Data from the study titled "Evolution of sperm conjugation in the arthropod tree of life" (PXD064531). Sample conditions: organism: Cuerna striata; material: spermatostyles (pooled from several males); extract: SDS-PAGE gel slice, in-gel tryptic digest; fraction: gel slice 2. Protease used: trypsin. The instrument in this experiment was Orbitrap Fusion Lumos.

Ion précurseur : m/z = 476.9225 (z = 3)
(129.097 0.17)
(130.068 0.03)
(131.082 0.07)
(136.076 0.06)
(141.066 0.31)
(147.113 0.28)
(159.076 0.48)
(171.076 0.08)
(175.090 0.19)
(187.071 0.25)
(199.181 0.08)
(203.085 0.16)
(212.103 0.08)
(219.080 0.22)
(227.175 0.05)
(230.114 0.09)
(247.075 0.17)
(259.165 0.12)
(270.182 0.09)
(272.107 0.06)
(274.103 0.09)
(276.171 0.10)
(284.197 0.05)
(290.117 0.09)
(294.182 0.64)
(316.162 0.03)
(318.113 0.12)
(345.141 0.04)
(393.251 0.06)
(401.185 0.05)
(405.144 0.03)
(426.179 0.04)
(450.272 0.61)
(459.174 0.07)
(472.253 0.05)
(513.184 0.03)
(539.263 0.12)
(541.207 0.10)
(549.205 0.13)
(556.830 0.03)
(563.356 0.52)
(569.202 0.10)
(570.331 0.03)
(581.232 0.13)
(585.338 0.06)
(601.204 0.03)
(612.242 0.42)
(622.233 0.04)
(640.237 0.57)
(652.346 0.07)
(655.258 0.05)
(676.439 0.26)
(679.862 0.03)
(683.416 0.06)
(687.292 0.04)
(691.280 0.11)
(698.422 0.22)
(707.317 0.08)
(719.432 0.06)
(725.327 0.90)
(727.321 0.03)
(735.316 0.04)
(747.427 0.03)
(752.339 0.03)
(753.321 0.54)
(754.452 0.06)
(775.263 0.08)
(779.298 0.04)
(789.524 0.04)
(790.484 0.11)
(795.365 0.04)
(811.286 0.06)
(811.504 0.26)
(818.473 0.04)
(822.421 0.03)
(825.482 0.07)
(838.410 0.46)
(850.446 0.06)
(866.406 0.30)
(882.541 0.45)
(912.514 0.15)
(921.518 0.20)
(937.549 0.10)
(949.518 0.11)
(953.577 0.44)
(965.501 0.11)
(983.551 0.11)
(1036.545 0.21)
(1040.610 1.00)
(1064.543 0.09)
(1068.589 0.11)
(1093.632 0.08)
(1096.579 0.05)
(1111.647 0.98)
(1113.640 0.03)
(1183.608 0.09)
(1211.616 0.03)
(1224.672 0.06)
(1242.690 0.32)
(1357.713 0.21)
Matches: unassigned